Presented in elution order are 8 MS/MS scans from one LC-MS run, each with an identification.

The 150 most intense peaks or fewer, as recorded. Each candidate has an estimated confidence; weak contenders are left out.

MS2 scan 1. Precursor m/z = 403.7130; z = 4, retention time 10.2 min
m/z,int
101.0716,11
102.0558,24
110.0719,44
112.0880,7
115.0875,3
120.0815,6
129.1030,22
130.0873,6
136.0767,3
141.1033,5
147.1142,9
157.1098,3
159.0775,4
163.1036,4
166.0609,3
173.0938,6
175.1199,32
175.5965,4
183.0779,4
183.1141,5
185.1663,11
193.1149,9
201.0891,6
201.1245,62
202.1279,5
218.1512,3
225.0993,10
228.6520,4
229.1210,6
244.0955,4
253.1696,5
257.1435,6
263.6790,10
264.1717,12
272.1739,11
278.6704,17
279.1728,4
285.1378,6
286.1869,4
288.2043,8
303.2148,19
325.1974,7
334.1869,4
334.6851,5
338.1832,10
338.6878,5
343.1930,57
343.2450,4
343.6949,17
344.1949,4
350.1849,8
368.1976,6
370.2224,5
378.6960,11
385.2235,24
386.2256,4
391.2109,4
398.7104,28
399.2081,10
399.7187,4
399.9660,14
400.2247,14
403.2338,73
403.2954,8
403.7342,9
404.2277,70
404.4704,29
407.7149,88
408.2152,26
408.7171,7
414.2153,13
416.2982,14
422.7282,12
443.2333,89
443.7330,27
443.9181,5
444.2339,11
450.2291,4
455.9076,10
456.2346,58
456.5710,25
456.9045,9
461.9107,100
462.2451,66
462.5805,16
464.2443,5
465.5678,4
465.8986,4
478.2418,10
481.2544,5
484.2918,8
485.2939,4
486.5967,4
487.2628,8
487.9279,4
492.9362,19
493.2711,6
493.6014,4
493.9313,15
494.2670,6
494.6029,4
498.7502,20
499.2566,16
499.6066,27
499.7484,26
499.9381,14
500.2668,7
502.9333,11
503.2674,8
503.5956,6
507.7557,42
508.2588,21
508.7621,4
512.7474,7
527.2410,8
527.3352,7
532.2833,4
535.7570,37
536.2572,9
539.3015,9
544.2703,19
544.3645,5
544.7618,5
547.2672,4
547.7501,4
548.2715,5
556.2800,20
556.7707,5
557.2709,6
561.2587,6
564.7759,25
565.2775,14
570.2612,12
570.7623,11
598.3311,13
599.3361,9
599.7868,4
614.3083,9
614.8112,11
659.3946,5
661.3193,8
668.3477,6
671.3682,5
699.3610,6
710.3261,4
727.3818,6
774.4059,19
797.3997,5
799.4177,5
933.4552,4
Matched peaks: 175.1199 [y1], 272.1739 [y2], 278.6704 [y4++], 343.1930 [y5++], 407.7149 [y6++], 443.2333 [y7++], 507.7557 [y8++], 564.7759 [y9++], 614.3083 [y10++], 461.9107 [y11+++], 499.6066 [y12+++], 229.1210 [b2], 385.2235 [b3], 193.1149 [b3++], 484.2918 [b4], 598.3311 [b5], 727.3818 [b6], 157.1098 [y1-H2O], 668.3477 [y5-NH3], 334.1869 [y5-H2O++], 797.3997 [y6-NH3], 398.7104 [y6-H2O++], 498.7502 [y8-H2O++], 368.1976 [b3-NH3], 201.1245 [a2], 173.0938 [int(EA-CO)], 183.0779 [int(EA-H2O)], 201.0891 [int(EA)], 244.0955 [int(NE)], 370.2224 [int(RVN)], 414.2153 [int(ERQ)], 101.0716 [imm Q], 102.0558 [imm E], 112.0880 [imm R-NH3], 202.1279 [a2 M+1], 279.1728 [y4++ M+1], 343.6949 [y5++ M+1], 344.1949 [y5++ M+2], 386.2256 [b3 M+1], 399.2081 [y6-H2O++ M+1], 408.2152 [y6++ M+1], 408.7171 [y6++ M+2], 443.7330 [y7++ M+1], 444.2339 [y7++ M+2], 462.2451 [y11+++ M+1], 462.5805 [y11+++ M+2], 485.2939 [b4 M+1], 499.2566 [y8-H2O++ M+1], 499.9381 [y12+++ M+1], 508.2588 [y8++ M+1], 508.7621 [y8++ M+2], 565.2775 [y9++ M+1], 599.3361 [b5 M+1], 614.8112 [y10++ M+1]
Best candidate: DLRVNEAEERQPR
Certainty: 99%
PTMs: none
Formula: C65H110N24O24
Error: +6.4 ppm
Cleavages seen: 11 of 12
Measured neutral mass: 1610.823 Da

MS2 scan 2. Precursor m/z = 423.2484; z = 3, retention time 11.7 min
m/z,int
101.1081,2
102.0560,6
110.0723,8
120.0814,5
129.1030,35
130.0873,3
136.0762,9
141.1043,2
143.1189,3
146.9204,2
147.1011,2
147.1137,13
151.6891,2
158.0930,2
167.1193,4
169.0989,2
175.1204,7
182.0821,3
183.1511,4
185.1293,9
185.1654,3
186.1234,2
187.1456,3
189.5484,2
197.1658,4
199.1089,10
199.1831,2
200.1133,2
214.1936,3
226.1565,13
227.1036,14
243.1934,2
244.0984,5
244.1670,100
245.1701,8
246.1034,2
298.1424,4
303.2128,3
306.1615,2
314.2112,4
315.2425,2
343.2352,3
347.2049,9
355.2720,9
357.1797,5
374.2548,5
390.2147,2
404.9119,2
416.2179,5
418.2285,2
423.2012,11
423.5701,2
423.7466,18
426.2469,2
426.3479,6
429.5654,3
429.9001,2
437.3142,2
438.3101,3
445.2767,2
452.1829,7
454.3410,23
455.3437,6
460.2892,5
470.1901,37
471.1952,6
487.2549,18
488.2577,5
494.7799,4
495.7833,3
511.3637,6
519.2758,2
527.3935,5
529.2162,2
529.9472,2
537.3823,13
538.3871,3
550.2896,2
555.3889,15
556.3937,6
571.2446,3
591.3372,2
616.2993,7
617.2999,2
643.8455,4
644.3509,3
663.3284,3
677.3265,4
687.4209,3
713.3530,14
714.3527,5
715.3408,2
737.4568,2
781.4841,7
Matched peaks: 147.1137 [y1], 244.1670 [y2], 416.2179 [y4], 487.2549 [y5], 616.2993 [y6], 713.3530 [y7], 357.1797 [y7++], 355.2720 [b3], 454.3410 [b4], 555.3889 [b5], 781.4841 [b7], 129.1030 [y1-H2O], 130.0873 [y1-NH3], 226.1565 [y2-H2O], 437.3142 [b4-NH3], 537.3823 [b5-H2O], 101.1081 [a1], 214.1936 [a2], 426.3479 [a4], 527.3935 [a5], 199.1089 [int(TP)], 227.1036 [int(PE)], 298.1424 [int(PEA)], 314.2112 [int(IVT)], 470.1901 [int(PEAGD)], 102.0560 [imm E], 200.1133 [int(TP) M+1], 245.1701 [y2 M+1], 455.3437 [b4 M+1], 471.1952 [int(PEAGD) M+1], 488.2577 [y5 M+1], 538.3871 [b5-H2O M+1], 556.3937 [b5 M+1], 617.2999 [y6 M+1], 714.3527 [y7 M+1]
Best candidate: KIIVTPEAGDPK
Certainty: 99%
PTMs: none
Formula: C57H98N14O18
Error: +4.0 ppm
Cleavages seen: 8 of 11
Measured neutral mass: 1266.723 Da

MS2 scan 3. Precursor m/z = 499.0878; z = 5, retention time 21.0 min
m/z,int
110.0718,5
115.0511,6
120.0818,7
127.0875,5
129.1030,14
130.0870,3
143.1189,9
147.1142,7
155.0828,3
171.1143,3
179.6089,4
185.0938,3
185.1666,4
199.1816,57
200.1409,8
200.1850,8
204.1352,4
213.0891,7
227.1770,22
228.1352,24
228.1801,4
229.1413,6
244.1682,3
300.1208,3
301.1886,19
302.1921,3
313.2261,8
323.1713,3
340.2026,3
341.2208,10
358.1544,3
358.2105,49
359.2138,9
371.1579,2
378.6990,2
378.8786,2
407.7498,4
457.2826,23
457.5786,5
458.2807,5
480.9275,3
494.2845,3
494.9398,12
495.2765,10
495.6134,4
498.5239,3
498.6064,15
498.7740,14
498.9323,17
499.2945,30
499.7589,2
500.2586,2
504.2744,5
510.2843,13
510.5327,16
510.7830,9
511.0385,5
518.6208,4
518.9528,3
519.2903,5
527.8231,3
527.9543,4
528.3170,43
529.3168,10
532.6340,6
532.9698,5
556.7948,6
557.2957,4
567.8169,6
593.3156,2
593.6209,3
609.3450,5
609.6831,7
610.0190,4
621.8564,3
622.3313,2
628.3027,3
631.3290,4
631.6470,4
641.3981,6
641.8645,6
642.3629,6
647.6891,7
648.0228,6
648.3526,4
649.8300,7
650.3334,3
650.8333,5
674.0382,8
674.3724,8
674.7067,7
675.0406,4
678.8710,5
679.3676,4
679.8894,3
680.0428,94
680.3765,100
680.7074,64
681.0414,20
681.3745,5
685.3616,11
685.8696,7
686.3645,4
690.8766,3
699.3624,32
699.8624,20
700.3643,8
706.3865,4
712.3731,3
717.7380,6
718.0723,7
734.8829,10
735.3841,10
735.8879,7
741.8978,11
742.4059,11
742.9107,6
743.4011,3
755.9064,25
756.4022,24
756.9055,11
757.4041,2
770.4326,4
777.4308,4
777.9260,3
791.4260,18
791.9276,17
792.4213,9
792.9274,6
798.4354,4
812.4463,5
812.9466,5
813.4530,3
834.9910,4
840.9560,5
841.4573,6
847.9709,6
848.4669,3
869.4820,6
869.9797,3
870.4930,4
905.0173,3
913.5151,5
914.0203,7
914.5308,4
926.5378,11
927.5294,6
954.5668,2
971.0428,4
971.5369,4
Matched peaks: 147.1142 [y1], 204.1352 [y2], 301.1886 [y3], 358.2105 [y4], 179.6089 [y4++], 457.2826 [y5], 528.3170 [y6], 641.3981 [y7], 926.5378 [y10], 527.8231 [y11++], 641.8645 [y13++], 770.4326 [y15++], 913.5151 [y18++], 609.3450 [y18+++], 971.0428 [y19++], 647.6891 [y19+++], 680.0428 [y20+++], 717.7380 [y21+++], 115.0511 [b2], 228.1352 [b3], 341.2208 [b4], 129.1030 [y1-H2O], 130.0870 [y1-NH3], 340.2026 [y4-H2O], 905.0173 [y18-NH3++], 200.1409 [a3], 313.2261 [a4], 127.0875 [int(GP-CO)], 143.1189 [int(GI-CO)], 155.0828 [int(GP)], 171.1143 [int(GI)], 185.0938 [int(PD-CO)], 199.1816 [int(II-CO)], 213.0891 [int(PD)], 227.1770 [int(II)], 300.1208 [int(PDS)], 371.1579 [int(PDSA)], 200.1850 [int(II-CO) M+1], 228.1801 [int(II) M+1], 229.1413 [b3 M+1], 302.1921 [y3 M+1], 359.2138 [y4 M+1], 529.3168 [y6 M+1], 609.6831 [y18+++ M+1], 610.0190 [y18+++ M+2], 642.3629 [y13++ M+1], 648.0228 [y19+++ M+1], 648.3526 [y19+++ M+2], 680.3765 [y20+++ M+1], 680.7074 [y20+++ M+2], 681.0414 [y20+++ M+3], 718.0723 [y21+++ M+1], 914.0203 [y18++ M+1], 971.5369 [y19++ M+1]
Best candidate: GGIIIPDSAKEKPMKGEVIAVGPGK
Certainty: 99%
PTMs: none
Formula: C111H191N29O33S
Error: +5.9 ppm
Cleavages seen: 17 of 24
Measured neutral mass: 2490.403 Da

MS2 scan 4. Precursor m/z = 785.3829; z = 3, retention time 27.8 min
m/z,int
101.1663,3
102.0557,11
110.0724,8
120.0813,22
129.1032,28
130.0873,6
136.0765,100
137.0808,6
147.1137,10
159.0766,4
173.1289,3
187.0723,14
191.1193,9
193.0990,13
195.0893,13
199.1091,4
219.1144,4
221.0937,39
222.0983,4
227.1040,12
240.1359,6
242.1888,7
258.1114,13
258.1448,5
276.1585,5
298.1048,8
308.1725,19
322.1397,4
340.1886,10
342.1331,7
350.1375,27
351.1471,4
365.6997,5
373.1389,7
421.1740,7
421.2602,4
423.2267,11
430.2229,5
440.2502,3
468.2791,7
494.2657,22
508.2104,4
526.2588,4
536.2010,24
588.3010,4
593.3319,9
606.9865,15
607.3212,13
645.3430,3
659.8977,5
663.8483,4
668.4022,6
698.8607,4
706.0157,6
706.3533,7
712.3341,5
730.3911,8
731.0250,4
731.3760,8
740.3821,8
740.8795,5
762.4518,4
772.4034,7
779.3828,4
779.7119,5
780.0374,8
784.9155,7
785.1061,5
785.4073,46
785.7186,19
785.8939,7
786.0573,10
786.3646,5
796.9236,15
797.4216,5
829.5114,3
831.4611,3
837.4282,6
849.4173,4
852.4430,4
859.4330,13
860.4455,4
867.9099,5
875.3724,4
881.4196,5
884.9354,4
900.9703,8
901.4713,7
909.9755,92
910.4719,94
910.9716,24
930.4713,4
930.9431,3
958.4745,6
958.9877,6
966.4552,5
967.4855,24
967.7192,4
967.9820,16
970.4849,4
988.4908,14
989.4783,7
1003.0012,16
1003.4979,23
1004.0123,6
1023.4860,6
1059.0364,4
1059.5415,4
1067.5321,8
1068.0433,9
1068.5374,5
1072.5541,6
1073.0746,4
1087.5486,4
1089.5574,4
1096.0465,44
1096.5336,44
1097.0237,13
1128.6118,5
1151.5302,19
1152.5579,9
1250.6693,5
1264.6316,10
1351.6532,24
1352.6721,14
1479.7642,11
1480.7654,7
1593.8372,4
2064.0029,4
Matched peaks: 147.1137 [y1], 276.1585 [y2], 423.2267 [y3], 494.2657 [y4], 593.3319 [y5], 730.3911 [y6], 365.6997 [y6++], 859.4330 [y7], 430.2229 [y7++], 988.4908 [y8], 1151.5302 [y9], 1264.6316 [y10], 1351.6532 [y11], 1479.7642 [y12], 740.3821 [y12++], 796.9236 [y13++], 909.9755 [y15++], 967.4855 [y16++], 1003.0012 [y17++], 1067.5321 [y18++], 1096.0465 [y19++], 731.0250 [y19+++], 221.0937 [b2], 350.1375 [b3], 421.1740 [b4], 536.2010 [b5], 875.3724 [b8], 881.4196 [b15++], 930.9431 [b16++], 966.4552 [b17++], 129.1032 [y1-H2O], 130.0873 [y1-NH3], 258.1448 [y2-H2O], 970.4849 [y8-H2O], 731.3760 [y12-H2O++], 852.4430 [y14-H2O++], 900.9703 [y15-H2O++], 958.4745 [y16-H2O++], 193.0990 [a2], 322.1397 [a3], 508.2104 [a5], 779.3828 [p-H2O+++], 159.0766 [int(GE-CO)], 187.0723 [int(GE)], 191.1193 [int(AF-CO)], 199.1091 [int(PE-CO)], 219.1144 [int(AF)], 227.1040 [int(PE)], 242.1888 [int(LK)], 258.1114 [int(GEA)], 308.1725 [int(HVA)], 340.1886 [int(PEL)], 342.1331 [int(DPE)], 373.1389 [int(GEAD)], 668.4022 [int(PELKSL)], 102.0557 [imm E], 110.0724 [imm H], 120.0813 [imm F], 136.0765 [imm Y], 137.0808 [imm Y M+1], 222.0983 [b2 M+1], 740.8795 [y12++ M+1], 779.7119 [p-H2O+++ M+1], 797.4216 [y13++ M+1], 901.4713 [y15-H2O++ M+1], 910.4719 [y15++ M+1], 910.9716 [y15++ M+2], 967.9820 [y16++ M+1], 1003.4979 [y17++ M+1], 1480.7654 [y12 M+1]
Best candidate: YGEADPELKSLYEEHVAFEK
Certainty: 99%
PTMs: none
Formula: C107H156N24O36
Error: +6.6 ppm
Cleavages seen: 18 of 19
Measured neutral mass: 2353.127 Da

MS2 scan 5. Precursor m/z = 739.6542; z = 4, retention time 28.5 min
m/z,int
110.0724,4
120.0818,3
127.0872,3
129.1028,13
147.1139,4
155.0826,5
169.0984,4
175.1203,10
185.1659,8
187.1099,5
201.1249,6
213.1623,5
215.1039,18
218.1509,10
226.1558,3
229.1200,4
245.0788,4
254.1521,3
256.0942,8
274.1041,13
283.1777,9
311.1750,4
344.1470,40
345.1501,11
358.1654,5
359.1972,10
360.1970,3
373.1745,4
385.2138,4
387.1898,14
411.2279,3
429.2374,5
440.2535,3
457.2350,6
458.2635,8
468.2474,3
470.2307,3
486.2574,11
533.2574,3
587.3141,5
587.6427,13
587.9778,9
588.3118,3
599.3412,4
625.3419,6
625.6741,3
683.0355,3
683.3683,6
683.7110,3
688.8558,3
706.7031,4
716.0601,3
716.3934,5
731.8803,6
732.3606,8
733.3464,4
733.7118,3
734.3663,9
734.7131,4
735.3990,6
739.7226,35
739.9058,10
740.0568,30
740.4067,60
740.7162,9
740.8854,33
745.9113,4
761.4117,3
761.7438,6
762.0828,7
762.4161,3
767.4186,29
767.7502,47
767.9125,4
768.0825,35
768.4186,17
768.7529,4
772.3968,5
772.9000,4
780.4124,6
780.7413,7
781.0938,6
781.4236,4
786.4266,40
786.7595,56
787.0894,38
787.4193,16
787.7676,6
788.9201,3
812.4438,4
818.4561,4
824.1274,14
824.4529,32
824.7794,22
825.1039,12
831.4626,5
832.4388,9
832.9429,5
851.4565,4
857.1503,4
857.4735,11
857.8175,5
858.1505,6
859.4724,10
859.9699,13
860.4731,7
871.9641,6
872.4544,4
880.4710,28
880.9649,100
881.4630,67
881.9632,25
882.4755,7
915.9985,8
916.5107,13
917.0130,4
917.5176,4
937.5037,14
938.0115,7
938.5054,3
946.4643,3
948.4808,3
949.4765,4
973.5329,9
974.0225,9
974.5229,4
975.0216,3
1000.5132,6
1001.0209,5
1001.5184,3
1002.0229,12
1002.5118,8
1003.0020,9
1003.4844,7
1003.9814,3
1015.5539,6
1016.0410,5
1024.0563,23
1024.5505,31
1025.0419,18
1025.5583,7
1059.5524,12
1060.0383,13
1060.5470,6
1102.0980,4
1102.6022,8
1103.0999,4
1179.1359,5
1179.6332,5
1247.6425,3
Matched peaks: 175.1203 [y1], 745.9113 [y12++], 859.4724 [y15++], 915.9985 [y16++], 973.5329 [y17++], 1024.0563 [y18++], 683.0355 [y18+++], 716.0601 [y19+++], 1102.0980 [y20++], 767.4186 [y21+++], 1179.1359 [y22++], 786.4266 [y22+++], 824.1274 [y23+++], 857.1503 [y24+++], 274.1041 [b3], 387.1898 [b4], 486.2574 [b5], 599.3412 [b6], 1015.5539 [y18-NH3++], 256.0942 [b3-H2O], 468.2474 [b5-H2O], 359.1972 [a4], 458.2635 [a5], 735.3990 [p-NH3++++], 254.1521 [int(PGV)], 311.1750 [int(GPGV)], 373.1745 [int(GVTD)], 429.2374 [int(TDIV)], 470.2307 [int(PGVTD)], 110.0724 [imm H], 360.1970 [a4 M+1], 683.3683 [y18+++ M+1], 716.3934 [y19+++ M+1], 767.7502 [y21+++ M+1], 768.0825 [y21+++ M+2], 768.4186 [y21+++ M+3], 786.7595 [y22+++ M+1], 787.0894 [y22+++ M+2], 787.4193 [y22+++ M+3], 859.9699 [y15++ M+1], 860.4731 [y15++ M+2], 1024.5505 [y18++ M+1], 1102.6022 [y20++ M+1], 1103.0999 [y20++ M+2], 1179.6332 [y22++ M+1]
Best candidate: GTDIVLGPGVTDLGGLHILGTERHESRR
Certainty: 90%
PTMs: none
Formula: C126H211N41O41
Error: +6.4 ppm
Cleavages seen: 13 of 27
Measured neutral mass: 2954.588 Da
Apparently also in the isolation window: VDELPSSIKEAVSKAEAEDAK (3+, m/z 739.39): 147.1139 [y1], 215.1039 [b2], 218.1509 [y2], 344.1470 [b3], 457.2350 [b4], 533.2574 [y5], 733.3464 [y7]

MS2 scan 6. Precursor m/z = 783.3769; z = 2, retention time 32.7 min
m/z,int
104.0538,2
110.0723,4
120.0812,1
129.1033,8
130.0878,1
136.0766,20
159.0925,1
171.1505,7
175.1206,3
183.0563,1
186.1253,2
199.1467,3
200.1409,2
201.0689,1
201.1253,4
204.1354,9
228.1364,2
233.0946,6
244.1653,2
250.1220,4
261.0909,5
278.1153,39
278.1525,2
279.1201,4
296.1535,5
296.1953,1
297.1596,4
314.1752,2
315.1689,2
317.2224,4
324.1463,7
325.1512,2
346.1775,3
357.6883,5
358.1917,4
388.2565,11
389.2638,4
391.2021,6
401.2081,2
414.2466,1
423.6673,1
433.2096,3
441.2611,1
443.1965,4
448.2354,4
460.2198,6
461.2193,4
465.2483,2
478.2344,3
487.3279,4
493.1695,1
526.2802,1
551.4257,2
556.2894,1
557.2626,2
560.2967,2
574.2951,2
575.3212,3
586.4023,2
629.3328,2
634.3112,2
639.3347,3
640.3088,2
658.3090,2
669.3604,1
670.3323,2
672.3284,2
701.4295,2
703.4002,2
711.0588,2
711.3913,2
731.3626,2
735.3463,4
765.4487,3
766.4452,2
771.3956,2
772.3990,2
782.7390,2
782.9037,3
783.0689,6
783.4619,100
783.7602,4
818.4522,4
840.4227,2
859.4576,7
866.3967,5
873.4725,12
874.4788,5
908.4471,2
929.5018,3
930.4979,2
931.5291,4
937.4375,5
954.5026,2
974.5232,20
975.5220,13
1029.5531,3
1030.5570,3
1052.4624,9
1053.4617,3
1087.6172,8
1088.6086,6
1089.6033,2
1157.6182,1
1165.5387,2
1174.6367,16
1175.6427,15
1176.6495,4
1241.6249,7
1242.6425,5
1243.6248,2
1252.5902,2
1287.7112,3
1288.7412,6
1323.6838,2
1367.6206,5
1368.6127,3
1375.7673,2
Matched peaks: 175.1206 [y1], 448.2354 [y3], 634.3112 [y5], 735.3463 [y6], 866.3967 [y7], 937.4375 [y8], 1052.4624 [y9], 1165.5387 [y10], 1252.5902 [y11], 1367.6206 [y12], 199.1467 [b2], 314.1752 [b3], 401.2081 [b4], 629.3328 [b6], 460.2198 [y8-H2O++], 171.1505 [a2], 104.0538 [imm M], 159.0925 [imm W], 1053.4617 [y9 M+1], 1368.6127 [y12 M+1]
Best candidate: VVDSLDAMTADWSR
Certainty: 90%
PTMs: none
Formula: C66H104N18O24S
Error: +12.8 ppm
Cleavages seen: 10 of 13
Measured neutral mass: 1564.739 Da
Apparently also in the isolation window: YNLSLTGDDVVALGK (2+, m/z 782.92): 204.1354 [y2], 278.1153 [b2], 317.2224 [y3], 391.2021 [b3], 478.2344 [b4], 487.3279 [y5], 586.4023 [y6], 701.4295 [y7], 974.5232 [y10], 1087.6172 [y11]

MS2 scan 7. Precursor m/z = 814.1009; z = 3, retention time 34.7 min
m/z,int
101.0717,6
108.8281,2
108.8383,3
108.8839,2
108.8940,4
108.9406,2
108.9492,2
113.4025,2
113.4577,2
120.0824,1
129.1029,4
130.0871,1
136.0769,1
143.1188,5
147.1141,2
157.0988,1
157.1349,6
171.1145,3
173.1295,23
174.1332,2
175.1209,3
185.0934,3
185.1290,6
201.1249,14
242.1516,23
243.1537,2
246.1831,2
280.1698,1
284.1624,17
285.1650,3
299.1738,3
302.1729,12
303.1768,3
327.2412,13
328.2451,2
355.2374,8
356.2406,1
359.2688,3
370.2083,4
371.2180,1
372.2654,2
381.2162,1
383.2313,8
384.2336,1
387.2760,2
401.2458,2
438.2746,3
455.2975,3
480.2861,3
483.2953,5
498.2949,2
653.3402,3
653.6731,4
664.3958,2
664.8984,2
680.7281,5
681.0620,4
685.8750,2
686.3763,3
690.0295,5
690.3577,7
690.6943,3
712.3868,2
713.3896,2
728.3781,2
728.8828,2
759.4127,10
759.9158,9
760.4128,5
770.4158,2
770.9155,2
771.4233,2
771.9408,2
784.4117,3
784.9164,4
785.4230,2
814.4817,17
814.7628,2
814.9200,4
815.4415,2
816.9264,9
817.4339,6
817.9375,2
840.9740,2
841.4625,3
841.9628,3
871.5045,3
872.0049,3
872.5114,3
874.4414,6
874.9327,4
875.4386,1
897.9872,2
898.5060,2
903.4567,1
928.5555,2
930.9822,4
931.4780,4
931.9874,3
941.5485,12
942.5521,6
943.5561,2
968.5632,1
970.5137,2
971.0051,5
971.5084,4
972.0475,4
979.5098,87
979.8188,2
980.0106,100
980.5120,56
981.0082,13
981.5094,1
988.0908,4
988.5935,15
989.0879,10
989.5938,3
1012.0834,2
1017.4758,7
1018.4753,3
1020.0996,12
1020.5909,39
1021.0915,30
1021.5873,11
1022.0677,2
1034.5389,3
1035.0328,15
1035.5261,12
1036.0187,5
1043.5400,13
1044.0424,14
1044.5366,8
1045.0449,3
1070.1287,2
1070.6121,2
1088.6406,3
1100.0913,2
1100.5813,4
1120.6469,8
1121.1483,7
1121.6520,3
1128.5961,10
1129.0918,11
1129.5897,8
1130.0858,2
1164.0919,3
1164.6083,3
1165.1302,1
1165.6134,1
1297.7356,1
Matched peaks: 175.1209 [y1], 387.2760 [y3], 941.5485 [y8], 685.8750 [y12++], 759.4127 [y13++], 816.9264 [y14++], 874.4414 [y15++], 930.9822 [y16++], 979.5098 [y17++], 1043.5400 [y18++], 1100.0913 [y19++], 1128.5961 [y20++], 185.1290 [b2], 242.1516 [b3], 355.2374 [b4], 483.2953 [b5], 970.5137 [y17-H2O++], 971.0051 [y17-NH3++], 1034.5389 [y18-H2O++], 1035.0328 [y18-NH3++], 157.1349 [a2], 327.2412 [a4], 455.2975 [a5], 143.1188 [int(GL-CO)], 171.1145 [int(GL)], 173.1295 [int(LS-CO)], 201.1249 [int(LS)], 299.1738 [int(GLQ)], 370.2083 [int(AGLQ)], 101.0717 [imm Q], 120.0824 [imm F], 174.1332 [int(LS-CO) M+1], 243.1537 [b3 M+1], 328.2451 [a4 M+1], 356.2406 [b4 M+1], 686.3763 [y12++ M+1], 759.9158 [y13++ M+1], 760.4128 [y13++ M+2], 817.4339 [y14++ M+1], 817.9375 [y14++ M+2], 931.4780 [y16++ M+1], 931.9874 [y16++ M+2], 942.5521 [y8 M+1], 943.5561 [y8 M+2], 971.5084 [y17-NH3++ M+1], 980.0106 [y17++ M+1], 980.5120 [y17++ M+2], 981.0082 [y17++ M+3], 1035.5261 [y18-NH3++ M+1], 1036.0187 [y18-NH3++ M+2], 1044.0424 [y18++ M+1], 1044.5366 [y18++ M+2], 1045.0449 [y18++ M+3], 1129.0918 [y20++ M+1], 1129.5897 [y20++ M+2], 1130.0858 [y20++ M+3]
Best candidate: LAGLQPLDDFGTRDPQLSEIVR
Certainty: 99%
PTMs: none
Formula: C107H174N30O35
Error: +2.1 ppm
Cleavages seen: 12 of 21
Measured neutral mass: 2439.281 Da

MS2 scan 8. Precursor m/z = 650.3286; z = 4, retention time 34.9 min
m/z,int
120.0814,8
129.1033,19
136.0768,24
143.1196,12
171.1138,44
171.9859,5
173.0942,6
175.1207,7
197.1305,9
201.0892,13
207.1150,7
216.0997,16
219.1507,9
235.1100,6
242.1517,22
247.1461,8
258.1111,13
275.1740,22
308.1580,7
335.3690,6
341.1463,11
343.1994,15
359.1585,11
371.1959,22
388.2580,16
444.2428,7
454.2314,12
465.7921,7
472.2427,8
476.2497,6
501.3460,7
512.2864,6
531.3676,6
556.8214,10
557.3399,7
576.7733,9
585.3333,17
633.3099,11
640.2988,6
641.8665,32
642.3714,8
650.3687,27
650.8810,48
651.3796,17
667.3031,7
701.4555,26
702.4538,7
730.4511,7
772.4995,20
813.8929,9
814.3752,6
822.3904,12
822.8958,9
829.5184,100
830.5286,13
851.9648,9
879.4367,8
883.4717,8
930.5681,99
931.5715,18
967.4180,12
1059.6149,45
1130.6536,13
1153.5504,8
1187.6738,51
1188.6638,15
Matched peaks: 175.1207 [y1], 667.3031 [y5], 967.4180 [y8], 576.7733 [y10++], 633.3099 [y11++], 822.3904 [y14++], 216.0997 [b3], 813.8929 [y14-NH3++], 136.0768 [imm Y], 822.8958 [y14++ M+1]
Best candidate: SGAVAQGLSAINTYLGKNDADDYVR
Certainty: 90%
PTMs: none
Formula: C111H176N32O40
Error: +5.0 ppm
Cleavages seen: 7 of 24
Measured neutral mass: 2597.285 Da
Apparently also in the isolation window: IGAETGASILLGAK (2+, m/z 650.88): 171.1138 [b2], 242.1517 [b3], 275.1740 [y3], 371.1959 [b4], 388.2580 [y4], 472.2427 [b5], 501.3460 [y5], 701.4555 [y7], 772.4995 [y8], 829.5184 [y9], 930.5681 [y10], 1059.6149 [y11], 1130.6536 [y12], 1187.6738 [y13]

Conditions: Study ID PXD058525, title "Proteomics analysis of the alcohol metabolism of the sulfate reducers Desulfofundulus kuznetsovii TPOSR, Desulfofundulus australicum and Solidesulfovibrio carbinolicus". Mid-exponential cells pelleted, sonicated, reduced (DTT), urea-denatured, acrylamide-alkylated, protein aggregation capture on magnetic beads, on-bead trypsin digestion, C8 cleanup; label-free nLC-MS/MS on Orbitrap Exploris 480. Digest: trypsin. Mass spectrometer Orbitrap Exploris 480, fragmentation HCD.